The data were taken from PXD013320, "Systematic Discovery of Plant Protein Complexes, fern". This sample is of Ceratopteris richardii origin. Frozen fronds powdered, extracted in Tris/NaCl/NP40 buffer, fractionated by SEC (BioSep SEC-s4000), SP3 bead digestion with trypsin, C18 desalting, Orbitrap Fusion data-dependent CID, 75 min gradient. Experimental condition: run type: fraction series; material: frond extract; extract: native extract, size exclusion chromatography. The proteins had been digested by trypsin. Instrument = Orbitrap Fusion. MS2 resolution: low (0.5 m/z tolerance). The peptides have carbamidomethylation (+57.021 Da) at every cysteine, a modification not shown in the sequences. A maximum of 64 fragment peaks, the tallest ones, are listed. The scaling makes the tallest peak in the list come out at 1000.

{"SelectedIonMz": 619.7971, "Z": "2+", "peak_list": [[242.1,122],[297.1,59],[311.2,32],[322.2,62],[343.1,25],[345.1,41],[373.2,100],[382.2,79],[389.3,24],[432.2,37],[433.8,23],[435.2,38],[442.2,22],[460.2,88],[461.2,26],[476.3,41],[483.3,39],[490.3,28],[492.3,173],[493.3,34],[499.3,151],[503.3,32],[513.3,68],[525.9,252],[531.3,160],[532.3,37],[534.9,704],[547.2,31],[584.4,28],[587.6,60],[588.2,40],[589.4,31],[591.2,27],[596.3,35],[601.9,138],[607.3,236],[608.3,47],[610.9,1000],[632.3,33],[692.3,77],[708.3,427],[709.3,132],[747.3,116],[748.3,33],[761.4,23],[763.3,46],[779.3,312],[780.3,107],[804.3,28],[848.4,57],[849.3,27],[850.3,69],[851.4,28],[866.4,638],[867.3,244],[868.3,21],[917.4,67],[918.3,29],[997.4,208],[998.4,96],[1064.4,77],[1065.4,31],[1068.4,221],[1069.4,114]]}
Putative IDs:
1. AVAMSATDGLM[+15.9949]R (0.99)
Mods: oxidation on M11; Elemental formula: C49H87N15O18S2; Error: +0.1 ppm; Explained intensity: 87%; Cleavages seen: 11 of 11; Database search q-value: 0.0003; Neutral mass: 1237.580 Da
Peak assignments: b3 = 242.1 | y2 = 322.2 | a4 = 345.1 | b4 = 373.2 | a5 = 432.2 | y3 = 435.2 | b5-H2O = 442.2 | b5 = 460.2 | b5 isotope = 461.2 | y4 = 492.3 | y4 isotope = 493.3 | y9++ = 499.3 | a6 = 503.3 | b6-H2O = 513.3 | y10-H2O++ = 525.9 | b6 = 531.3 | b6 isotope = 532.3 | y10++ = 534.9 | y11++ = 584.4 | y5 = 607.3 | y5 isotope = 608.3 | prec-H2O++ = 610.9 | b7 = 632.3 | y6 = 708.3 | y6 isotope = 709.3 | b8 = 747.3 | b8 isotope = 748.3 | y7-H2O = 761.4 | y7 = 779.3 | y7 isotope = 780.3 | b9 = 804.3 | y8-H2O = 848.4 | y8 = 866.4 | y8 isotope = 867.3 | b10 = 917.4 | b10 isotope = 918.3 | y9 = 997.4 | y9 isotope = 998.4 | b11 = 1064.4 | b11 isotope = 1065.4 | y10 = 1068.4 | y10 isotope = 1069.4